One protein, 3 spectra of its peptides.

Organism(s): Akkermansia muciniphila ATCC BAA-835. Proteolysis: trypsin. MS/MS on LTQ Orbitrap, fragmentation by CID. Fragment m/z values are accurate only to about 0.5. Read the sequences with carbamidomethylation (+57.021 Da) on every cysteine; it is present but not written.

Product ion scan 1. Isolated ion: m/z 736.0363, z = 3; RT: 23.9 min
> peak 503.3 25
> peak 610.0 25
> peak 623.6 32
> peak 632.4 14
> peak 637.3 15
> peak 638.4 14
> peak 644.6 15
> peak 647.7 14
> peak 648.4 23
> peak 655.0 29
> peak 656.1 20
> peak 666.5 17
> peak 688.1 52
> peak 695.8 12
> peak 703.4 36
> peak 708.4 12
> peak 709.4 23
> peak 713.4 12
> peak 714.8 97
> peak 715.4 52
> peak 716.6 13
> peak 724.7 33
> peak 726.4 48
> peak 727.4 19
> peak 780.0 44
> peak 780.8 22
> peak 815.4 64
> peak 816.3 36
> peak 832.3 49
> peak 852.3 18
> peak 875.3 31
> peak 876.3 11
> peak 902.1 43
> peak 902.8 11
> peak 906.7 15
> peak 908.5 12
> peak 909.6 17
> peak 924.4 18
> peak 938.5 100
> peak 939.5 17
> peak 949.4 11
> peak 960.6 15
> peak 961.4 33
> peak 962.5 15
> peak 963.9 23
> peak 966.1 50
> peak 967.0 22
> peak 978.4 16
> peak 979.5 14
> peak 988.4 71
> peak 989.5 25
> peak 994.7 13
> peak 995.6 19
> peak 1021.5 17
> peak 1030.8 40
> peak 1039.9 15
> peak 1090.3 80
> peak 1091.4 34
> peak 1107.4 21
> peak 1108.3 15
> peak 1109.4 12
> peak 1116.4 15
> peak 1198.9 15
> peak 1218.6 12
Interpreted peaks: [(938.5, "b17++"), (1090.3, "y10"), (988.4, "b9"), (688.1, "b12++"), (966.1, "y18++"), (832.3, "y8"), (780.0, "y15++"), (902.1, "y17++"), (1030.8, "b19++"), (1091.4, "y10 isotope"), (961.4, "y9"), (623.6, "b11++"), (875.3, "b8"), (610.0, "y11++"), (989.5, "b9 isotope"), (503.3, "y5"), (852.3, "b15++"), (666.5, "y12++"), (1116.4, "b10"), (962.5, "y9 isotope"), (1218.6, "y11"), (876.3, "b8 isotope")]
Assignment: M[Oxidation]QKEDGGLLKEEVTEGDIAK [0.99]

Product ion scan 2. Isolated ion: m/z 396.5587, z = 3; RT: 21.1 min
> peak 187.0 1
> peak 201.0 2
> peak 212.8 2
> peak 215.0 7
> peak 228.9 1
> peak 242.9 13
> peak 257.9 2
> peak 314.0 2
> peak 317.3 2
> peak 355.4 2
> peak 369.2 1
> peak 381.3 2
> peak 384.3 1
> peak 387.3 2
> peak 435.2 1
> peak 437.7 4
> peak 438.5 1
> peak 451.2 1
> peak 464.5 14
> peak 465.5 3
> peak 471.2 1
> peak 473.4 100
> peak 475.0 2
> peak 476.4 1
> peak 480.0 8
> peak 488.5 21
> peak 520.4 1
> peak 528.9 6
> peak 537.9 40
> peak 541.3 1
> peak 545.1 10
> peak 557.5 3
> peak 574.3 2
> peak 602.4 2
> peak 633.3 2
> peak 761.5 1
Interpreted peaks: [(473.4, "y8++"), (537.9, "y9++"), (464.5, "y8-H2O++ or y8-NH3++"), (242.9, "b2"), (215.0, "a2"), (437.7, "y7++"), (633.3, "y5"), (381.3, "y6++")]
Assignment: IEALKLESER [0.99]

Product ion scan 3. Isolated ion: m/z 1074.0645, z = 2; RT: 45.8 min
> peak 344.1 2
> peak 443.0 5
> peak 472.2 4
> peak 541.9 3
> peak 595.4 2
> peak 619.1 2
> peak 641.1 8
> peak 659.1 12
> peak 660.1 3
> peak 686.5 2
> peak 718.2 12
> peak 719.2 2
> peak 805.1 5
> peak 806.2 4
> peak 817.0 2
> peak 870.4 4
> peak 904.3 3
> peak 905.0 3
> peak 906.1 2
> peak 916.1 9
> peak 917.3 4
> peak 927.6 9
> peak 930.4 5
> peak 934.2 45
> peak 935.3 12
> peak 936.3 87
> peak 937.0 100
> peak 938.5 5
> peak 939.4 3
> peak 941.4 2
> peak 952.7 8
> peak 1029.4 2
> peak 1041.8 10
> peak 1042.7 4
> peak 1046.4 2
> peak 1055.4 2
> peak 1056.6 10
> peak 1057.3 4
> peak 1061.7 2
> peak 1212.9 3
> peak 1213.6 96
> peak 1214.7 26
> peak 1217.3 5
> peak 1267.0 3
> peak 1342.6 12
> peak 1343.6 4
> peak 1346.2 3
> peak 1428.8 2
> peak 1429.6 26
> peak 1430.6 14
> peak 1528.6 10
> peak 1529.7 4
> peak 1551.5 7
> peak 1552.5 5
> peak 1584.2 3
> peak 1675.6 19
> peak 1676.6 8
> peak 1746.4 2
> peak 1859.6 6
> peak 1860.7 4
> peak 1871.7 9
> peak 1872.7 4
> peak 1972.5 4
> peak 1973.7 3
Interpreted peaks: [(937.0, "y17++"), (1213.6, "y11"), (934.2, "b8"), (1214.7, "y11 isotope"), (1429.6, "y13"), (1675.6, "y15 or b15"), (1430.6, "y13 isotope"), (935.3, "b8 isotope"), (718.2, "b6"), (1342.6, "y12"), (1528.6, "y14"), (927.6, "y17-H2O++"), (1871.7, "y17"), (916.1, "b8-H2O"), (1859.6, "b17"), (805.1, "b7"), (930.4, "y8"), (1217.3, "b11"), (1529.7, "y14 isotope"), (1860.7, "b17 isotope"), (1343.6, "y12 isotope"), (1872.7, "y17 isotope"), (619.1, "b5"), (719.2, "b6 isotope"), (686.5, "y6"), (1029.4, "y9")]
Assignment: FQPVM[Oxidation]VSEPSVEDTIAILR [0.99]

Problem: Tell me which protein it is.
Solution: Chaperone protein ClpB (clpB, B2UQD4).

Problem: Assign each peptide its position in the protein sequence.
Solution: FQPVMVSEPSVEDTIAILR (332-350), IEALKLESER (478-487), MQKEDGGLLKEEVTEGDIAK (522-541).

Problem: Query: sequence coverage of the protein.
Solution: The peptides cover 49 of the 860 residues, i.e. 6%.